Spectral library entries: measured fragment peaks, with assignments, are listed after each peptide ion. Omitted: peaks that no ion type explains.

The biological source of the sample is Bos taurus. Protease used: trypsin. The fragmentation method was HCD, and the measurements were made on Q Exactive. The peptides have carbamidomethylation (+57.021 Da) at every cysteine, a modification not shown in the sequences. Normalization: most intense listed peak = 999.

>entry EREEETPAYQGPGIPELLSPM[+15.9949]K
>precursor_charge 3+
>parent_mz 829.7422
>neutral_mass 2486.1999
mass/charge	Relative	ion
147.113	67	y1
155.082	109	internal-GP
199.181	159	internal-LL-CO
201.124	56	internal-LS
212.104	102	internal-GPG
227.176	116	internal-LL
268.166	66	internal-PGI
292.130	75	internal-YQ
391.200	182	y3
460.225	75	y4-H2O
465.753	161	y8++
478.236	171	y4
599.334	103	y11++
645.781	145	b11++
704.409	69	y6
722.824	58	b13++
756.326	80	b6-H2O
774.326	281	b6
866.499	297	y8-CH4SO
930.497	999	y8
942.417	398	b8
1105.475	253	b9
1197.652	208	y11
1233.539	211	b10
1254.673	210	y12
1444.660	75	b13
$$$$
Estimated probability: 99%

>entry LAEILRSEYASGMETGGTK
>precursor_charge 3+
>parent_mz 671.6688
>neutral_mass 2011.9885
mass/charge	Relative	ion
147.113	494	y1
157.133	874	a2
185.128	733	b2
314.171	250	b3
592.291	281	y6
780.355	527	y8
793.877	459	y15++
850.419	463	y16++
867.392	588	y9
912.517	347	b8
914.943	999	y17++
938.424	244	y10
950.458	589	y18++
$$$$
Estimated probability: 99%

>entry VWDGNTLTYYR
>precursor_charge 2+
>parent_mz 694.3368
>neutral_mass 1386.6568
mass/charge	Relative	ion
159.092	368	imm W
175.119	111	y1
247.107	75	internal-TY-H2O
258.161	330	a2
265.118	130	internal-TY
286.154	219	b2
302.113	101	internal-WD
338.182	67	y2
401.182	56	b3
501.246	162	y3
602.293	180	y4
636.300	60	y10-NH3++
715.381	159	y5
816.431	209	y6
930.482	74	y7
987.489	436	y8
1084.498	91	y9-H2O
1085.494	93	y9-NH3
1102.519	999	y9
1288.603	87	y10
$$$$
Estimated probability: 99%